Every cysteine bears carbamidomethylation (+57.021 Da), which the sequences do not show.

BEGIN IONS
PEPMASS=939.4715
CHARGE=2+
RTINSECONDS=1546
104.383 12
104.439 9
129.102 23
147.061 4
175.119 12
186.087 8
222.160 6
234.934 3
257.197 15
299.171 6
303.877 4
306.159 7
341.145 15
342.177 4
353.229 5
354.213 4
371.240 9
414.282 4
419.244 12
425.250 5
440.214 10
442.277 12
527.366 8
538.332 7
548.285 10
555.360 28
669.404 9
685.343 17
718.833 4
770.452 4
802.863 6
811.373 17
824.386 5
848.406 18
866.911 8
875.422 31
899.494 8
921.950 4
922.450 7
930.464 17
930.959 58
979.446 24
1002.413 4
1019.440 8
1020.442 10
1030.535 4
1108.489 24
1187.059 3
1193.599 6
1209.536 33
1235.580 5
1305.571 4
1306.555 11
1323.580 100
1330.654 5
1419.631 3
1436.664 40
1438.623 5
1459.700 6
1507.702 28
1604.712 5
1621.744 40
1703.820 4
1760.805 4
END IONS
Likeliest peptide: KKNAINTEMYHEIMR
Probability correct: 99%
Molecular formula: C80H132N24O24S2
Error: -0.2 ppm
Explained intensity: 82%
Cleavages seen: 14 of 14
Measured neutral mass: 1876.928 Da
Residues the ladder does not order: none
Fragment ions: y1 175.119, NA internal 186.087, b2 257.197, NAI internal 299.171, y2 306.159, b3-H2O 353.229, b3-NH3 354.213, b3 371.240, a4 414.282, y3 419.244, b4-NH3 425.250, b4 442.277, a5 527.366, b5-NH3 538.332, y4 548.285, b5 555.360, b6 669.404, y5 685.343, y11++ 718.833, b7 770.452, y13-NH3++ 802.863, y13++ 811.373, y6 848.406, y14-NH3++ 866.911, y14++ 875.422, b8 899.494, prec-H2O++ 930.464, prec-NH3++ 930.959, y7 979.446, b9 1030.535, y8 1108.489, b10 1193.599, y9 1209.536, y10-H2O 1305.571, y10-NH3 1306.555, y10 1323.580, b11 1330.654, y11-NH3 1419.631, y11 1436.664, b12 1459.700, y12 1507.702, y13-NH3 1604.712, y13 1621.744, b14 1703.820

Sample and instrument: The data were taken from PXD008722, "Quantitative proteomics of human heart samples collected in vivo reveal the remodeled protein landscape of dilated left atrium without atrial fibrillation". Organism: Homo sapiens. Cleaved with trypsin. Instrument: Q Exactive; fragmentation: HCD.